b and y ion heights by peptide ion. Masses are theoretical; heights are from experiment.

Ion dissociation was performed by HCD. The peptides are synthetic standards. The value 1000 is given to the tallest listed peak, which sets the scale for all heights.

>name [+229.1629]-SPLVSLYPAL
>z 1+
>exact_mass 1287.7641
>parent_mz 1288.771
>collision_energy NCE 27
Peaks
989.587/1000 "b7"
826.524/450 "b6"
626.407/230 "b4"
713.440/160 "b5"
1157.677/120 "b9"
527.339/70 "b3"
317.202/60 "b1"
972.576/40 "y9"
300.192/30 "y3"
463.255/30 "y4"
1086.640/20 "b8"
END

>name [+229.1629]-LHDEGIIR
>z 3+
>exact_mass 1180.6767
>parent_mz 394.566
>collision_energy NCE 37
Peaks
343.254/1000 "b1"
240.660/610 "b2++"
458.309/510 "y4"
175.119/440 "y1"
298.174/360 "b3++"
587.351/250 "y5"
288.203/230 "y2"
480.313/190 "b2"
702.378/170 "y6"
391.206/90 "b5++"
595.340/90 "b3"
401.287/80 "y3"
362.695/50 "b4++"
420.222/50 "y7++"
781.404/40 "b5"
724.383/20 "b4"
839.437/10 "y7"
END

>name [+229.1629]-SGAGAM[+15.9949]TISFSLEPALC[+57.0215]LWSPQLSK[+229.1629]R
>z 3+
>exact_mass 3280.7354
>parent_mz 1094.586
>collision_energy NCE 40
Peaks
573.319/1000 "b5"
957.604/780 "y6"
1044.636/670 "y7"
821.402/600 "b7"
1230.716/600 "y8"
502.282/480 "b4"
720.355/460 "b6"
175.119/400 "y1"
445.261/330 "b3"
934.487/310 "b8"
1785.004/300 "y13"
1503.830/290 "y10"
893.006/270 "y13++"
1343.800/250 "y9"
1021.519/210 "b9"
317.202/170 "b1"
374.224/150 "b2"
619.409/140 "y3"
522.822/130 "y7++"
1255.619/130 "b11"
752.419/110 "y10++"
1616.914/110 "y11"
615.861/100 "y8++"
732.493/100 "y4"
1168.587/100 "b10"
1174.635/100 "y18++"
1497.746/90 "b13"
532.377/80 "y2"
808.961/70 "y11++"
844.479/60 "y12++"
860.552/60 "y5"
672.404/50 "y9++"
1687.952/50 "y12"
1057.585/40 "y16++"
366.750/30 "y4++"
1368.703/30 "b12"
1914.047/30 "y14"
310.208/20 "y3++"
END

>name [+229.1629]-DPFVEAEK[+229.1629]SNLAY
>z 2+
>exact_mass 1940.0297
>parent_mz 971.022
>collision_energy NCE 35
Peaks
345.197/1000 "b1"
788.425/370 "b10++"
844.967/260 "b11++"
880.485/240 "b12++"
688.387/160 "b4"
1596.847/130 "y12"
589.318/120 "b3"
687.887/110 "b8++"
817.429/110 "b5"
924.535/80 "y6"
888.466/70 "b6"
1017.509/70 "b7"
1124.615/70 "y8"
1253.657/70 "y9"
731.403/60 "b9++"
1053.578/40 "y7"
1352.726/40 "y10"
442.250/30 "b2"
1499.794/10 "y11"
END

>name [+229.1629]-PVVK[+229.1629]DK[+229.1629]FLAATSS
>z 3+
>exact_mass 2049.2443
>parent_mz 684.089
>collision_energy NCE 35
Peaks
499.326/1000 "b5++"
843.550/365 "b9++"
193.082/333 "y2"
879.068/222 "b10++"
751.489/191 "b7++"
426.291/175 "b2"
1053.614/175 "y8"
808.031/159 "b8++"
441.812/111 "b4++"
525.360/111 "b3"
294.130/95 "y3"
677.955/95 "b6++"
812.987/79 "y11++"
929.592/79 "b11++"
106.050/64 "y1"
763.453/64 "y10++"
997.645/64 "b5"
862.522/48 "y12++"
1168.641/32 "y9"
365.167/16 "y4"
436.204/16 "y5"
END

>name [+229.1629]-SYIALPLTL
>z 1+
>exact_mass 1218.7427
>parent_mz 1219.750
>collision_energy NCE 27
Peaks
777.471/1000 "b5"
664.387/420 "b4"
593.350/140 "b3"
987.608/70 "b7"
480.266/50 "b2"
1088.655/50 "b8"
443.286/40 "y4"
556.370/20 "y5"
874.524/20 "b6"
317.202/10 "b1"
END

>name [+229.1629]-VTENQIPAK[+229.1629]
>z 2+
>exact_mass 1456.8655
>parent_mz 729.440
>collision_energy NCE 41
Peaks
544.366/1000 "y3"
801.430/570 "b5"
376.276/450 "y1"
329.239/350 "b1"
673.372/280 "b4"
559.329/210 "b3"
430.286/180 "b2"
914.514/140 "b6"
447.313/110 "y2"
657.450/100 "y4"
1129.641/30 "y8"
899.551/20 "y6"
1028.594/10 "y7"
END

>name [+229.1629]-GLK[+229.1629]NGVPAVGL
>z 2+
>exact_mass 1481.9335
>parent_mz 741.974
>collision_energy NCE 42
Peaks
514.337/1000 "b6++"
464.803/880 "b5++"
598.382/400 "b8++"
928.598/280 "b5"
598.882/170 "y10++"
871.577/160 "b4"
1027.666/150 "b6"
562.863/130 "b7++"
189.123/100 "y2"
456.282/80 "y5"
132.102/70 "y1"
287.192/70 "b1"
288.192/70 "y3"
400.276/70 "b2"
757.534/60 "b3"
676.427/30 "b10++"
647.916/20 "b9++"
END

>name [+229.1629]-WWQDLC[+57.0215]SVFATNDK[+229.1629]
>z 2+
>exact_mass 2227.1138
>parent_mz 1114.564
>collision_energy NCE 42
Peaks
376.276/1000 "y1"
416.250/1000 "b1"
845.414/740 "b4"
602.329/280 "b2"
706.393/210 "y4"
730.387/180 "b3"
777.430/170 "y5"
924.499/160 "y6"
491.303/150 "y2"
605.346/150 "y3"
958.498/110 "b5"
1118.529/90 "b6"
1205.561/80 "b7"
1110.599/30 "y8"
1270.630/30 "y9"
1304.630/30 "b8"
1383.714/20 "y10"
END

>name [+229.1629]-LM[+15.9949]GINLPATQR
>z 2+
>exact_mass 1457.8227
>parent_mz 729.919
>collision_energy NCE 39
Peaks
343.254/1000 "b1"
175.119/970 "y1"
572.315/510 "y5"
969.548/310 "y9"
774.438/250 "b5"
799.442/230 "y7"
303.178/170 "y2"
887.522/170 "b6"
685.399/160 "y6"
404.225/90 "y3"
490.290/90 "b2"
547.311/80 "b3"
660.395/80 "b4"
912.526/60 "y8"
475.262/50 "y4"
1055.612/20 "b8"
1116.583/20 "y10"
1156.660/10 "b9"
END